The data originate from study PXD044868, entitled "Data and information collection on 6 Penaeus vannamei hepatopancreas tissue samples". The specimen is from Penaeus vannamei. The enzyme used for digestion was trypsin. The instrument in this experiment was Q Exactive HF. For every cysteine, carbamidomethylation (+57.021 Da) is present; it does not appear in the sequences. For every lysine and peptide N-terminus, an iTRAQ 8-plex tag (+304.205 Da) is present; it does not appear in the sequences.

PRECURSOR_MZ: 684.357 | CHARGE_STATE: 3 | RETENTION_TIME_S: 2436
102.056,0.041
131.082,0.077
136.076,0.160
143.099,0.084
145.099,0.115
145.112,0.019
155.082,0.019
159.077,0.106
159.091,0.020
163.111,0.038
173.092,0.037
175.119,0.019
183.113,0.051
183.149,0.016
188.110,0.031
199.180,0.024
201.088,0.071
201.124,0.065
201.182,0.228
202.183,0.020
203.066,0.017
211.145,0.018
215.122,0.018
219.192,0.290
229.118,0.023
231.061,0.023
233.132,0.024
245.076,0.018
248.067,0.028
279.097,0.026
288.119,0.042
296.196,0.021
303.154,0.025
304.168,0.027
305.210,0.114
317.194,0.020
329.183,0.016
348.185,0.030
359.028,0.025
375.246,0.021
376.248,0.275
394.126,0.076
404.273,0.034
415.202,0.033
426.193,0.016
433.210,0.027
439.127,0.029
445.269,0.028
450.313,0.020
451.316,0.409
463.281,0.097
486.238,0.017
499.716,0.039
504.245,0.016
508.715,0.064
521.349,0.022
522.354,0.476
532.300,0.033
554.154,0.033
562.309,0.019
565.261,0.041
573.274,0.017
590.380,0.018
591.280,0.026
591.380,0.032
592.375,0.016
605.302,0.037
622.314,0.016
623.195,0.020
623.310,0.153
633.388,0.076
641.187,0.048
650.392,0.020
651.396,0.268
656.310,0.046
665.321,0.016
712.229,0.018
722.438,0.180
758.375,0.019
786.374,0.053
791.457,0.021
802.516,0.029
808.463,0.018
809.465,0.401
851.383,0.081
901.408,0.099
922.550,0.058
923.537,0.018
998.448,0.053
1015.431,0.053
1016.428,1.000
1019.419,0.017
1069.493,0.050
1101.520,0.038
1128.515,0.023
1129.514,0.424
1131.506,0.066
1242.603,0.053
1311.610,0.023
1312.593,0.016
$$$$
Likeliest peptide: ASCYDDLLSAEAK (0.99)
Mods: only the fixed ones; Elemental formula: C74[13C]14H143N21[15N]2O30S; Explained intensity: 70%; Protein: Staphylococcal nuclease domain-containing protein 1 (C7M84_008091, A0A423TAD8); Protein's organism: Penaeus vannamei; Measured neutral mass: 2050.049 Da; Residues whose order the peaks leave open: none
Fragment annotation: {"immonium E": 102.056, "int. SA-CO": 131.082, "immonium Y": 136.076, "int. SA": 159.077, "int. AE-CO": 173.092, "int. LS-H2O": 183.113, "int. AE": 201.088, "int. LS": 201.124, "int. DD-CO": 203.066, "int. DL": 229.118, "int. DD": 231.061, "int. SC": 248.067, "int. YD": 279.097, "int. SAE": 288.119, "tag ion": 305.210, "y3-H2O++": 317.194, "b1": 376.248, "int. YDD": 394.126, "int. CYD": 439.127, "b2-H2O": 445.269, "y1": 451.316, "b2": 463.281, "y2": 522.354, "int. CYDD": 554.154, "b3-H2O": 605.302, "b3": 623.310, "y3-H2O": 633.388, "y3": 651.396, "y4": 722.438, "a4": 758.375, "b4": 786.374, "y5-H2O": 791.457, "y5": 809.465, "b5": 901.408, "y6": 922.550, "b6": 1016.428, "a7": 1101.520, "b7": 1129.514, "b8": 1242.603, "b9-H2O": 1311.610}